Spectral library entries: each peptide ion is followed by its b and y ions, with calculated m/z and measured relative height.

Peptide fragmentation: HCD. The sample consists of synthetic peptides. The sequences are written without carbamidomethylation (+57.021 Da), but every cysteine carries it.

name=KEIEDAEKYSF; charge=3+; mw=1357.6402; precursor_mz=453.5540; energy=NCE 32
│ m/z │ intensidad │ asignación │
│ 166.086 │ 100 │ y_1 │
│ 253.118 │ 8 │ y_2 │
│ 258.145 │ 15 │ b_2 │
│ 371.229 │ 20 │ b_3 │
│ 500.271 │ 6 │ b_4 │
│ 544.277 │ 10 │ y_4 │
│ 597.288 │ 5 │ b_10^2 │
│ 615.298 │ 23 │ b_5 │
│ 673.319 │ 7 │ y_5 │
│ 686.336 │ 6 │ b_6 │
│ 815.378 │ 6 │ b_7 │
$$$$

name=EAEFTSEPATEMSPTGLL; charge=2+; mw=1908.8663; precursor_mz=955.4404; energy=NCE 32
│ m/z │ intensidad │ asignación │
│ 132.102 │ 5 │ y_1 │
│ 201.087 │ 23 │ b_2 │
│ 245.186 │ 12 │ y_2 │
│ 302.207 │ 4 │ y_3 │
│ 330.130 │ 32 │ b_3 │
│ 403.255 │ 4 │ y_4 │
│ 477.198 │ 7 │ b_4 │
│ 500.308 │ 100 │ y_5 │
│ 578.246 │ 12 │ b_5 │
│ 587.340 │ 27 │ y_6 │
│ 665.278 │ 10 │ b_6 │
│ 718.380 │ 4 │ y_7 │
│ 794.320 │ 17 │ b_7 │
│ 962.410 │ 3 │ b_9 │
│ 1063.458 │ 5 │ b_10 │
│ 1116.561 │ 38 │ y_11 │
│ 1192.500 │ 6 │ b_11 │
│ 1323.541 │ 3 │ b_12 │
│ 1410.573 │ 4 │ b_13 │
$$$$

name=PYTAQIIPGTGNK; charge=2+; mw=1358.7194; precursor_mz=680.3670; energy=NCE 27
│ m/z │ intensidad │ asignación │
│ 147.113 │ 33 │ y_1 │
│ 261.123 │ 30 │ b_2 │
│ 261.156 │ 8 │ y_2 │
│ 362.171 │ 22 │ b_3 │
│ 433.208 │ 8 │ b_4 │
│ 464.267 │ 7 │ y_9^2 │
│ 561.267 │ 27 │ b_5 │
│ 573.299 │ 100 │ y_6 │
│ 674.351 │ 51 │ b_6 │
│ 686.383 │ 30 │ y_7 │
│ 787.435 │ 16 │ b_7 │
│ 799.467 │ 20 │ y_8 │
│ 927.526 │ 28 │ y_9 │
│ 998.563 │ 13 │ y_10 │
│ 1099.611 │ 34 │ y_11 │
│ 1213.621 │ 8 │ b_12 │
│ 1262.674 │ 23 │ y_12 │
$$$$

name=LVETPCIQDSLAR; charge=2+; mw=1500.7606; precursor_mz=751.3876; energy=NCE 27
│ m/z │ intensidad │ asignación │
│ 175.119 │ 4 │ y_1 │
│ 213.160 │ 56 │ b_2 │
│ 246.156 │ 3 │ y_2 │
│ 342.202 │ 25 │ b_3 │
│ 345.182 │ 1 │ y_6^2 │
│ 359.240 │ 2 │ y_3 │
│ 443.250 │ 20 │ b_4 │
│ 446.272 │ 10 │ y_4 │
│ 481.740 │ 2 │ y_8^2 │
│ 530.266 │ 89 │ y_9^2 │
│ 540.303 │ 1 │ b_5 │
│ 561.299 │ 9 │ y_5 │
│ 580.790 │ 25 │ y_10^2 │
│ 645.311 │ 3 │ y_11^2 │
│ 689.358 │ 17 │ y_6 │
│ 694.846 │ 1 │ y_12^2 │
│ 700.333 │ 1 │ b_6 │
│ 802.442 │ 8 │ y_7 │
│ 813.417 │ 1 │ b_7 │
│ 941.476 │ 1 │ b_8 │
│ 962.472 │ 7 │ y_8 │
│ 1056.503 │ 1 │ b_9 │
│ 1059.525 │ 100 │ y_9 │
│ 1143.535 │ 1 │ b_10 │
│ 1160.573 │ 21 │ y_10 │
│ 1289.615 │ 24 │ y_11 │
│ 1388.684 │ 1 │ y_12 │
$$$$